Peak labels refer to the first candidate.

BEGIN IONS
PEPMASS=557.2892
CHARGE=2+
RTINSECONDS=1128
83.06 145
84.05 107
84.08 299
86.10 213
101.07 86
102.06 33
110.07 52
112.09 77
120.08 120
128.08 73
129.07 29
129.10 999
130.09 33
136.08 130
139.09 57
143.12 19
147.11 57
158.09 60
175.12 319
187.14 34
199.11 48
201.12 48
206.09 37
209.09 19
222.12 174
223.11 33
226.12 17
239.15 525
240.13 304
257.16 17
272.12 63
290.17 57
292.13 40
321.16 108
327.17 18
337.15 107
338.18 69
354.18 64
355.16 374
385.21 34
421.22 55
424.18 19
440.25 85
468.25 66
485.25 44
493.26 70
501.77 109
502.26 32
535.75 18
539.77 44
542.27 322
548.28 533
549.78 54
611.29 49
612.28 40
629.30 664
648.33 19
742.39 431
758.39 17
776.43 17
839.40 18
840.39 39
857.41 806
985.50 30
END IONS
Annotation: 175.12 [y1 +R]; 338.18 [y2 +Y]; 485.25 [y3 +F]; 542.27 [y4 +G]; 629.30 [y5 +S]; 742.39 [y6 +L]; 857.41 [y7 +D]; 985.50 [y8 +K]; 493.26 [y8++]; 257.16 [b2 +QK]; 158.09 [y1-NH3]; 321.16 [y2-NH3]; 611.29 [y5-H2O]; 612.28 [y5-NH3]; 840.39 [y7-NH3]; 239.15 [b2-H2O]; 240.13 [b2-NH3]; 354.18 [b3-H2O]; 355.16 [b3-NH3]; 468.25 [b4-NH3]; 758.39 [b7-H2O]; 101.07 [a1]; 548.28 [p-H2O++]; 201.12 [int(LS)]; 292.13 [int(SGF)]; 84.05 [immonium Q-NH3]; 84.08 [immonium K-NH3]; 86.10 [immonium L/I]; 112.09 [immonium R-NH3]; 120.08 [immonium F]; 136.08 [immonium Y]
Candidates, best first:
  QKDLSGFYR (prob. 99%)
PTMs: none
Molecular formula: C50H76N14O15
Calculated monoisotopic mass: 1112.5615 Da
Precursor error: +2.1 ppm
Bond coverage: 8 of 8
Species: Homo sapiens
Order not fixed by the main ion series: none

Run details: The analysed material came from Homo sapiens. The protein sample was treated with trypsin for digestion. Fragmentation: HCD; instrument: Q Exactive HF.